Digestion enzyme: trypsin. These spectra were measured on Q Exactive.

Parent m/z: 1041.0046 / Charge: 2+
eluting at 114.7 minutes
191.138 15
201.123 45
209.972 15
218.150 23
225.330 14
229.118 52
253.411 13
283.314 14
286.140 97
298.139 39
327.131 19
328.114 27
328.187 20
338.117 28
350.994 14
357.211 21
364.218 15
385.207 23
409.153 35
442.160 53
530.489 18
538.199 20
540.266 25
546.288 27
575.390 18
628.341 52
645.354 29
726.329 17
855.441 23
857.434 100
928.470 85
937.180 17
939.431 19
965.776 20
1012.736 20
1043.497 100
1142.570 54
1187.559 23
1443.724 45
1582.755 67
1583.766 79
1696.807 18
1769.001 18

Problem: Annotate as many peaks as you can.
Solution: 218.150 is y2 +AK | 546.288 is y5 +AQE | 645.354 is y6 +V | 857.434 is y8 +PD | 928.470 is y9 +A | 1043.497 is y10 +D | 1142.570 is y11 +V | 1582.755 is y15 | 1696.807 is y16 +N | 229.118 is b2 +DL | 286.140 is b3 +G | 385.207 is b4 +V | 939.431 is b9 | 201.123 is a2 | 357.211 is a4 | 327.131 is int NPD | 328.114 is int PDD | 328.187 is int DLV | 442.160 is int NPDD | 540.266 is int PDDLV | 1583.766 is y15 iso1

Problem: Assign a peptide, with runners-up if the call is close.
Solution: DLGVNPDDLVDAPDVAQEAK
Posterior probability: 0.99